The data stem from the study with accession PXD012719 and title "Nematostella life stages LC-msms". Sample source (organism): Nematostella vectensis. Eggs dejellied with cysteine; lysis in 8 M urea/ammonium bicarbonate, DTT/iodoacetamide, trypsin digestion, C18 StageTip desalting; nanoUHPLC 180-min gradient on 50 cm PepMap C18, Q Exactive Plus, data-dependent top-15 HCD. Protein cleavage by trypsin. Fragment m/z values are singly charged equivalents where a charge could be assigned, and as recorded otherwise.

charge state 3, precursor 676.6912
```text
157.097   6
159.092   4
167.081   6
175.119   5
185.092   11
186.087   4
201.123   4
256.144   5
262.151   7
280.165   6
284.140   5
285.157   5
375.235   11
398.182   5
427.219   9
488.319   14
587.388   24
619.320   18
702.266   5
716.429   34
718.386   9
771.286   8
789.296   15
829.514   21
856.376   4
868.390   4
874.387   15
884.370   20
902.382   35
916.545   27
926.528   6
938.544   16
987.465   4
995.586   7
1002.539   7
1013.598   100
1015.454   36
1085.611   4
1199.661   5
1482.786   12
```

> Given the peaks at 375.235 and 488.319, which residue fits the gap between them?
Gap 113.084: leucine or isoleucine (L/I), residue mass 113.084.

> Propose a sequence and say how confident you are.
FGAHC(+57.02)ESLLPSIEVLLSR
Certainty: 0.99
Lower-ranked matches: -

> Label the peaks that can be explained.
175.119 (y1) | 262.151 (y2) | 375.235 (y3) | 488.319 (y4) | 587.388 (y5) | 716.429 (y6) | 829.514 (y7) | 916.545 (y8) | 1013.598 (y9) | 702.266 (b6) | 789.296 (b7) | 902.382 (b8) | 995.586 (y9-H2O) | 771.286 (b7-H2O) | 884.370 (b8-H2O) | 874.387 (a8) | 157.097 (PS-CO internal) | 167.081 (PS-H2O internal) | 185.092 (PS internal) | 201.123 (SL internal) | 427.219 (PSIE internal)

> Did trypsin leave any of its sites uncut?
The peptide contains none.

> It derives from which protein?
Coatomer subunit gamma (NEMVEDRAFT_v1g186367, A7S6Q5), residues 498 to 515.